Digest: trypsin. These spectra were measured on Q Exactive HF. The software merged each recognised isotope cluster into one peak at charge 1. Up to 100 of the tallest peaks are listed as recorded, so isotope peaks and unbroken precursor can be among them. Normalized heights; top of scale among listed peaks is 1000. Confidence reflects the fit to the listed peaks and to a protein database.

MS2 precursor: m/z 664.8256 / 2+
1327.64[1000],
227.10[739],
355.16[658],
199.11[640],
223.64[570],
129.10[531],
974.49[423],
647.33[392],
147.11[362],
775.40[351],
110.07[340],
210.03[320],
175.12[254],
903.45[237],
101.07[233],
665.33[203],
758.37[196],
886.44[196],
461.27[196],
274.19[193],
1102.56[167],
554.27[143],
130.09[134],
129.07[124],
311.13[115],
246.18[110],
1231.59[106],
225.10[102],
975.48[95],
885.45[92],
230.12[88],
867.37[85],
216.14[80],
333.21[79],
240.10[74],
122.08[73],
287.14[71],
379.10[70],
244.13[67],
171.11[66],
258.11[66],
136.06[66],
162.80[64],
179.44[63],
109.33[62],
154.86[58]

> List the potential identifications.
PEQAQQGEQSVK
Probability: 99%

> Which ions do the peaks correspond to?
101.07 (Imm-Q), 129.10 (y1-H2O), 130.09 (y1-NH3), 147.11 (y1), 199.11 (a2), 227.10 (b2), 240.10 (internal-EQ-H2O), 246.18 (y2), 258.11 (internal-EQ), 333.21 (y3), 355.16 (b3), 461.27 (y4), 647.33 (y6), 758.37 (y7-NH3), 775.40 (y7), 885.45 (y8-H2O), 886.44 (y8-NH3), 903.45 (y8), 974.49 (y9), 1102.56 (y10), 1231.59 (y11)

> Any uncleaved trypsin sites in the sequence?
No.

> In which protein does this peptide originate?
Activator of stress genes 1 (ASG1, P40467, Saccharomyces cerevisiae), residues 2 to 13.

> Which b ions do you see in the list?
b2 and b3.